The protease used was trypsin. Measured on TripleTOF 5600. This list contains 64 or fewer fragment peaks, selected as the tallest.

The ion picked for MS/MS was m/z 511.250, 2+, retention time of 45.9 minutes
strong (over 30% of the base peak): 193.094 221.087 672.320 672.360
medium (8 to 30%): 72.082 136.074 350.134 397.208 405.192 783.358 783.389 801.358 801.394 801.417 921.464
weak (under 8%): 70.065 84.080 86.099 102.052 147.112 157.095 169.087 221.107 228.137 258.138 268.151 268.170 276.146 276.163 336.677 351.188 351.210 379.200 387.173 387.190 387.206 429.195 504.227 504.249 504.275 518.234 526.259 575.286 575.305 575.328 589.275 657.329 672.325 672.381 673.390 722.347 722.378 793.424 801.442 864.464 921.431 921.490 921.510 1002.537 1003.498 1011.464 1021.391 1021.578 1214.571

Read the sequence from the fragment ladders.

The precursor, m/z 511.250 with charge state 2+, has neutral mass 1020.485 Da.

Reading the y ions from the C-terminus, with water plus a proton (19.018) as the start:
y1 147.112: +128.094 = K
y2 276.163: +129.051 = E
y3 405.192: +129.029 = E
y4 504.275: +99.083 = V
y5 575.305: +71.030 = A
y6 672.360: +97.055 = P
y7 801.394: +129.034 = E
From the final y ion to the full peptide (MH+): 220.10 = a gap that may be G + Y (this step gives no order)

The b-ion series, read from the N-terminus, with a start of 1.007 (one proton):
b2 221.087: +220.080 = a gap that may be G + Y (this step gives no order)
b3 350.134: +129.047 = E
b5 518.234: +168.100 = a gap that may be A + P (this step gives no order)

Sequence with mass gaps: (220.080 Da)EPAVEEK.

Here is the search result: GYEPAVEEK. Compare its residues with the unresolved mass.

The gap of 220.080 is GY, calculated 220.085.
Total: 1020.476 Da calculated, 1020.485 Da from the precursor.

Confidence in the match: 0.99
Annotation: 147.112 is y1, 276.163 is y2, 405.192 is y3, 504.275 is y4, 575.305 is y5, 672.360 is y6, 336.677 is y6(2+), 801.394 is y7, 221.087 is b2, 350.134 is b3, 518.234 is b5, 258.138 is y2-H2O, 387.190 is y3-H2O, 783.389 is y7-H2O, 193.094 is a2, 397.208 is EPAV internal, 429.195 is AVEE internal, 70.065 is immonium P, 72.082 is immonium V, 84.080 is immonium K-NH3, 102.052 is immonium E, 136.074 is immonium Y